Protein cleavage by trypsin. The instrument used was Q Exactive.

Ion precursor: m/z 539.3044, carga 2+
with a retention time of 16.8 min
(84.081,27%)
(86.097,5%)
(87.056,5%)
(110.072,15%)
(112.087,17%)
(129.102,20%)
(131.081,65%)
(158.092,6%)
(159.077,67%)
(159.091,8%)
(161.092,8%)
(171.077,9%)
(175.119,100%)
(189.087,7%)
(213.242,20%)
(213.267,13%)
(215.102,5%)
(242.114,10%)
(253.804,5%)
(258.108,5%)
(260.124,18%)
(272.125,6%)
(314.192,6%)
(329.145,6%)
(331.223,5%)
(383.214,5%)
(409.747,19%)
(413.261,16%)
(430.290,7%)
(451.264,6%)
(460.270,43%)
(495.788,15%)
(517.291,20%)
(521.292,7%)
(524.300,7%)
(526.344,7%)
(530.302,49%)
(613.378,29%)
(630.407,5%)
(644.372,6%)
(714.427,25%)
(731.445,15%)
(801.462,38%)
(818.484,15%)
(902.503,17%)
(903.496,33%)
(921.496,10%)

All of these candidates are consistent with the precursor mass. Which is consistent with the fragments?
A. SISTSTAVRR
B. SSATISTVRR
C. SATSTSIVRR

SATSTSIVRR, listed as C.

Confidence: 99%
Peak assignments: 175.12 [y1]; 159.08 [b2]; 131.08 [a2]; 530.30 [precursor-H2O^2+]; 460.27 [y8^2+]; 801.46 [y7-NH3]; 903.50 [b9]; 613.38 [y5-NH3]; 714.43 [y6-NH3]; 409.75 [y7^2+]; 260.12 [b3]; 112.09 [imm(R-NH3)]; 902.50 [y8-NH3]; 413.26 [y3-NH3]; 495.79 [y9^2+]; 818.48 [y7]; 731.45 [y6]; 242.11 [b3-H2O]; 171.08 [internal-TS-H2O]; 161.09 [internal-TS-CO]; 526.34 [y4-NH3]; 430.29 [y3]; 189.09 [internal-TS]; 158.09 [y1-NH3]; 451.26 [y8-H2O^2+]; 329.15 [b4-H2O]; 314.19 [y2-NH3]; 630.41 [y5]; 86.10 [imm(L/I)]; 331.22 [y2]